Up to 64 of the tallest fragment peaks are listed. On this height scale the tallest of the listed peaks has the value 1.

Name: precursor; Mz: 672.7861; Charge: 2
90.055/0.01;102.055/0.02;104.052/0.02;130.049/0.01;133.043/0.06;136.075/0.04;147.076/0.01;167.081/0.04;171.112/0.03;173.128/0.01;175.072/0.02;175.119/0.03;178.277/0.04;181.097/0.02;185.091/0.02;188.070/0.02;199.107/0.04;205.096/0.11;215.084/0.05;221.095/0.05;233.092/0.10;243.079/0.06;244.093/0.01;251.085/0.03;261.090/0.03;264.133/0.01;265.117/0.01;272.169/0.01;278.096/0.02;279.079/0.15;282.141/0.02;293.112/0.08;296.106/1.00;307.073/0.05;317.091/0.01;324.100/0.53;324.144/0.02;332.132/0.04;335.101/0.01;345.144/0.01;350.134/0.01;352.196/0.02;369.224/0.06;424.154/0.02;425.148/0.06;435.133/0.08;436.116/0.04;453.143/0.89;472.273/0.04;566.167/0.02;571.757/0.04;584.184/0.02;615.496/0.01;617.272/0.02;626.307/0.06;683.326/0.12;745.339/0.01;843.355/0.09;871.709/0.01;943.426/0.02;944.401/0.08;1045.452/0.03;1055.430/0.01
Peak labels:
  133.043 imm C(cam)
  175.072 a2
  175.119 y1
  272.169 y2
  352.196 y3-NH3
  369.224 y3
  571.757 y10++
  626.307 y5
  683.326 y6
  843.355 y7
  944.401 y8
  1045.452 y9
Candidate: DSPTTC(cam)GPC(cam)PPR
ID confidence: fairly high
Modifications: carbamidomethylation on C6 and carbamidomethylation on C9; Molecular formula: C53H85N17O20S2; Calculated mass: 1343.5598 Da; Mass error: -1.6 ppm; Matched intensity: 13%; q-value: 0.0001; Protein: Tumor necrosis factor receptor superfamily member 6B (TNFRSF6B, O95407); Residues: 65-76; Species: Homo sapiens

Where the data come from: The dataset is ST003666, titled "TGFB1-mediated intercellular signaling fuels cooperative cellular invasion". The specimen is from Homo sapiens. Conditioned media from leader and follower cultures; label-free LC-MS/MS proteomics on Orbitrap Fusion Lumos, searched against human UniProtKB/Swiss-Prot. Recorded for this sample: material: conditioned medium; strain: leader subpopulation. Enzyme used for proteolysis: trypsin. The instrument was Thermo Orbitrap Fusion Lumos Tribrid, and the fragmentation method was HCD.